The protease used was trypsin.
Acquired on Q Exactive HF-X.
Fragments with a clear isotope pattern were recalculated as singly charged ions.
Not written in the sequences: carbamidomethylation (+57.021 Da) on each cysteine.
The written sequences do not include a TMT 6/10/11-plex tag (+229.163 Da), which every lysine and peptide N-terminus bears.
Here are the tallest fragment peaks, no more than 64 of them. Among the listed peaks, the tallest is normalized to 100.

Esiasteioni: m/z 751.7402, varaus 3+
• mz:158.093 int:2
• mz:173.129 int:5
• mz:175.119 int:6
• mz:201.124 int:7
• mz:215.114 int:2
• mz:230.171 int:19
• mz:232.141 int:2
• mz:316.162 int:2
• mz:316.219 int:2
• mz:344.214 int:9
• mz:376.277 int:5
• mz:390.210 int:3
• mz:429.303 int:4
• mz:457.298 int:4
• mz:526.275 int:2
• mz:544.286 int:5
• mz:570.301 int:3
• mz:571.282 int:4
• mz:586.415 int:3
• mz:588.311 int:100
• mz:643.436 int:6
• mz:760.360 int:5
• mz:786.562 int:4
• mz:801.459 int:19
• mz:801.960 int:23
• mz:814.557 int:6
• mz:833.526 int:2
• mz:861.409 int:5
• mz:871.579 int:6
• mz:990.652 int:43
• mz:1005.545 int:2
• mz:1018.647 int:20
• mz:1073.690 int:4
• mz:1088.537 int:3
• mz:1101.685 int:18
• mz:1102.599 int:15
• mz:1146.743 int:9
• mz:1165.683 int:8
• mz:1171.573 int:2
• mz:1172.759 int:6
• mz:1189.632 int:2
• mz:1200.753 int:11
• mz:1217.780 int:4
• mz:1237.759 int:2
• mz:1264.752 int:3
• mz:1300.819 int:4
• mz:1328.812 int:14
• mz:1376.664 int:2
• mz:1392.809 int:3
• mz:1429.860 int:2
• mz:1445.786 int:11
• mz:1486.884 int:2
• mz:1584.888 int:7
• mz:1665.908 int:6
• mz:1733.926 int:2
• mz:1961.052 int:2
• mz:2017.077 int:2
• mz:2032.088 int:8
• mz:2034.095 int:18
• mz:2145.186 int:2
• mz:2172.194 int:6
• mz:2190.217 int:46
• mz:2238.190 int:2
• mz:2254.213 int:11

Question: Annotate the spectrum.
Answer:
y6+: 588.311
a5+: 990.652
b5+: 1018.647
cleaved tag: 230.171
b6-CH4SO+: 1101.685
b8-CH4SO+: 1328.812
b7-CH4SO+: 1200.753
b1+: 344.214
b6+: 1165.683
y1+: 175.119
b3+: 814.557
b4+: 871.579
b11+: 1665.908
y9+: 861.409
y8+: 760.360
a3+: 786.562
a2+: 429.303
b2+: 457.298
y6-NH3+: 571.282
y4+: 390.210
y11+: 1088.537
b7+: 1264.752
y6-H2O+: 570.301
b8+: 1392.809
y1-NH3+: 158.093
y2+: 232.141
b10-CH4SO+: 1486.884
y12-CH4SO+: 1171.573
b9-CH4SO+: 1429.860
y3-NH3+: 316.162
a1+: 316.219
y2-NH3+: 215.114

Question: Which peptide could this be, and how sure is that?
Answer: NIKGFM[Oxidation]VQTGDPTGTGR
Reliability: high, 99%

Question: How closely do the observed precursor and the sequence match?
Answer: Using the theoretical m/z of 751.7402, one obtains an error of -0.1 ppm.

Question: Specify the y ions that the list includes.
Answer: y1, y2, y4, y6, y8, y9 and y11.

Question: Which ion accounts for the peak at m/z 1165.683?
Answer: m/z 1165.683 is labelled b6+, which refers to the first 6 residues (NIKGFM), charge 1+.